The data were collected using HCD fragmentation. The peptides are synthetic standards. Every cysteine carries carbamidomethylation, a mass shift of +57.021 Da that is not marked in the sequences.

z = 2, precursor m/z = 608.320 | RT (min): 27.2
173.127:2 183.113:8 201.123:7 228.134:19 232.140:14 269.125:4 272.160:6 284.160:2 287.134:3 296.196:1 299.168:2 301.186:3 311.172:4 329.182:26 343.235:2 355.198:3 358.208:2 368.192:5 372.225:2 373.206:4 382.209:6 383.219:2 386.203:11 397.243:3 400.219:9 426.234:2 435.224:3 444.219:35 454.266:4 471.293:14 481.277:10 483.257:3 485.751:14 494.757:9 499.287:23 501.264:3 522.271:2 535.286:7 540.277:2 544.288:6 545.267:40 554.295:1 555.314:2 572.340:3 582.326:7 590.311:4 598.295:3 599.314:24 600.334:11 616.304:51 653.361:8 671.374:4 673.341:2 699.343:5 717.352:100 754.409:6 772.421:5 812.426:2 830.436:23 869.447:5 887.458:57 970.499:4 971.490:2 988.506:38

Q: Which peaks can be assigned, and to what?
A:
232.140	y2
444.219	y4
545.267	y5
616.304	y6
717.352	y7
830.436	y8
887.458	y9
988.506	y10
494.757	y10 2+
544.288	y11 2+
228.134	b3
329.182	b4
386.203	b5
499.287	b6
600.334	b7
671.374	b8
772.421	b9
598.295	y6-H2O
699.343	y7-H2O
812.426	y8-H2O
869.447	y9-H2O
435.224	y9-H2O 2+
970.499	y10-H2O
485.751	y10-H2O 2+
535.286	y11-H2O 2+
311.172	b4-H2O
368.192	b5-H2O
481.277	b6-H2O
582.326	b7-H2O
653.361	b8-H2O
754.409	b9-H2O
301.186	a4
358.208	a5
471.293	a6
572.340	a7
599.314	parent-H2O 2+
173.127	internal-VT-CO
183.113	internal-VT-H2O
201.123	internal-VT
272.160	internal-AVT
373.206	internal-TGLT

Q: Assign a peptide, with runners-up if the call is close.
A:
1) GAVTGLTATPDGR | 0.99

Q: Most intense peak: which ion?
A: That's y7 at m/z 717.352, in other words the last 7 residues (TATPDGR), charge 1+.

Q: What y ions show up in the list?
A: y2, y4, y5, y6, y7, y8, y9, y10 and y11.